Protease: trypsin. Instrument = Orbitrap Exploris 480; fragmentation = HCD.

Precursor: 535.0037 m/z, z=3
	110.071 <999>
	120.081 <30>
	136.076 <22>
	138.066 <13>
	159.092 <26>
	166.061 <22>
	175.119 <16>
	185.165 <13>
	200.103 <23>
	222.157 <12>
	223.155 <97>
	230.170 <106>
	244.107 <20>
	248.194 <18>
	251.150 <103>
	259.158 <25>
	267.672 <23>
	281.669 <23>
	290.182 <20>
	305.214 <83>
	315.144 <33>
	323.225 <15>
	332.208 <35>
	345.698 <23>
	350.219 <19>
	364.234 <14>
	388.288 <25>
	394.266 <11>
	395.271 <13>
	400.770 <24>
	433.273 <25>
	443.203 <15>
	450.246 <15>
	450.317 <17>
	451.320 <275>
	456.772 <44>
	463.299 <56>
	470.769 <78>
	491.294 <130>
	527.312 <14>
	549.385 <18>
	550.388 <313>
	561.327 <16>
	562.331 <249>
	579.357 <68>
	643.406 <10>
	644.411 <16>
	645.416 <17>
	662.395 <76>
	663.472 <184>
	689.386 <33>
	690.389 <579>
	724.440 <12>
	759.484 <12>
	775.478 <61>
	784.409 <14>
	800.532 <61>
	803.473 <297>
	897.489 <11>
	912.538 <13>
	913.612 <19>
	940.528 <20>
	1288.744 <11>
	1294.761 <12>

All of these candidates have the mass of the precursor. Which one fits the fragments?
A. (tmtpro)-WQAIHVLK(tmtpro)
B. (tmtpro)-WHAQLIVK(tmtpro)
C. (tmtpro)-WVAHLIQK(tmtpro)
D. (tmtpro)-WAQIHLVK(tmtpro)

(tmtpro)-WAQIHLVK(tmtpro), candidate D. The b and y ion matches total 10 for A, 7 for B, 2 for C and 13 for D.

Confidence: 99%
Labelled peaks: y1 (451.320), y2 (550.388), y3 (663.472), y4 (800.532), y4++ (400.770), y5 (913.612), b1 (491.294), b2 (562.331), b3 (690.389), b4 (803.473), b5 (940.528), b5++ (470.769), b6++ (527.312), a1 (463.299), a3 (662.395), a4 (775.478), a5 (912.538), AQ internal (200.103), IH-CO internal (223.155), IH internal (251.150), HLV internal (350.219), IHL internal (364.234), AQIH internal (450.246), immonium H (110.071), immonium W (159.092), intact tag (305.214)